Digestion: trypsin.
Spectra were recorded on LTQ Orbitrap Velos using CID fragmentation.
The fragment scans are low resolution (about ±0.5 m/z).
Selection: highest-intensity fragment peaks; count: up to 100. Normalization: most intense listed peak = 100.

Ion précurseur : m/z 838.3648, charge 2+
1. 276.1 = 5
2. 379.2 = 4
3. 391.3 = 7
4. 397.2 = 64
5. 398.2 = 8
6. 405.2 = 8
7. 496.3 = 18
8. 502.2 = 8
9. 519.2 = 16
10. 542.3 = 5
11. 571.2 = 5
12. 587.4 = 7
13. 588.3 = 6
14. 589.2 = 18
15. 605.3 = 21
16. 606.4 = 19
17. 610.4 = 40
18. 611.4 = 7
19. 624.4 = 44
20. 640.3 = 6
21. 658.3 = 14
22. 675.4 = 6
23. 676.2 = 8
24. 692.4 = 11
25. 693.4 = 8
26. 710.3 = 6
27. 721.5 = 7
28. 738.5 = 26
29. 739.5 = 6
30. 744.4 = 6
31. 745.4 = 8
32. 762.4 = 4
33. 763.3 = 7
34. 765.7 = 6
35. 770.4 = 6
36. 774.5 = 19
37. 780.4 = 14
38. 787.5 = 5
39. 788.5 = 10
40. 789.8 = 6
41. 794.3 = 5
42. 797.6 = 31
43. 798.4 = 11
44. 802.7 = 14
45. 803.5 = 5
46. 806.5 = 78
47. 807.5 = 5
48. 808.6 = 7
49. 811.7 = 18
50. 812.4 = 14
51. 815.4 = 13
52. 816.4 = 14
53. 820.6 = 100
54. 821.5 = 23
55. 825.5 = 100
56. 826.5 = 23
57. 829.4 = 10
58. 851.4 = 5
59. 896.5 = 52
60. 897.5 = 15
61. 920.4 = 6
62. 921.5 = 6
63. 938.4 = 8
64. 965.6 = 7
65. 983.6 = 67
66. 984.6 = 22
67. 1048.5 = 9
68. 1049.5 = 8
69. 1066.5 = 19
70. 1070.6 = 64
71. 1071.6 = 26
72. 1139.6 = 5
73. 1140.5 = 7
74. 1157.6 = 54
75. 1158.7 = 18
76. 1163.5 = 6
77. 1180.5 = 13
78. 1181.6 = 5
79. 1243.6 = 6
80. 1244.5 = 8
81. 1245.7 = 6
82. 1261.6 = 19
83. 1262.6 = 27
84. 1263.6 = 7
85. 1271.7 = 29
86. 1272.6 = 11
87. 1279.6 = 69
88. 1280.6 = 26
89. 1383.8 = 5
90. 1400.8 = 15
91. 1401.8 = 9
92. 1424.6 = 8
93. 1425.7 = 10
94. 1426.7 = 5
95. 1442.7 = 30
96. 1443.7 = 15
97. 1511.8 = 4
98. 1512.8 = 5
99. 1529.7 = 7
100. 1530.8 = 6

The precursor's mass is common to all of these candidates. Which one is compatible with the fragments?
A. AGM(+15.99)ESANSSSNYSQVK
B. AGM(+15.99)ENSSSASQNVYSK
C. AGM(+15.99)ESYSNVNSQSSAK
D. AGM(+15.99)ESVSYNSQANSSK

Selected: B, AGM(+15.99)ENSSSASQNVYSK.

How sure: 99%
What each peak is: 276.1 is b3, 379.2 is y3-H2O, 397.2 is y3, 398.2 is y3 13C, 405.2 is b4, 496.3 is y4, 502.2 is b5-NH3, 519.2 is b5, 589.2 is b6-NH3, 610.4 is y5, 611.4 is y5 13C, 675.4 is b7-H2O, 676.2 is b7-NH3, 721.5 is y6-NH3, 738.5 is y6, 739.5 is y6 13C, 762.4 is b8-H2O, 763.3 is b8-NH3, 774.5 is y14^2+, 780.4 is b8, 825.5 is y7, 826.5 is y7 13C, 829.4 is p-H2O^2+, 851.4 is b9, 896.5 is y8, 897.5 is y8 13C, 920.4 is b10-H2O, 938.4 is b10, 965.6 is y9-H2O, 983.6 is y9, 984.6 is y9 13C, 1048.5 is b11-H2O, 1066.5 is b11, 1070.6 is y10, 1071.6 is y10 13C, 1139.6 is y11-H2O, 1140.5 is y11-NH3, 1157.6 is y11, 1158.7 is y11 13C, 1163.5 is b12-NH3, 1180.5 is b12, 1181.6 is b12 13C, 1261.6 is b13-H2O, 1262.6 is b13-NH3, 1263.6 is b13-NH3 13C, 1271.7 is y12, 1272.6 is y12 13C, 1279.6 is b13, 1280.6 is b13 13C, 1383.8 is y13-NH3, 1400.8 is y13, 1401.8 is y13 13C, 1424.6 is b14-H2O, 1442.7 is b14, 1443.7 is b14 13C, 1511.8 is b15-H2O, 1512.8 is b15-NH3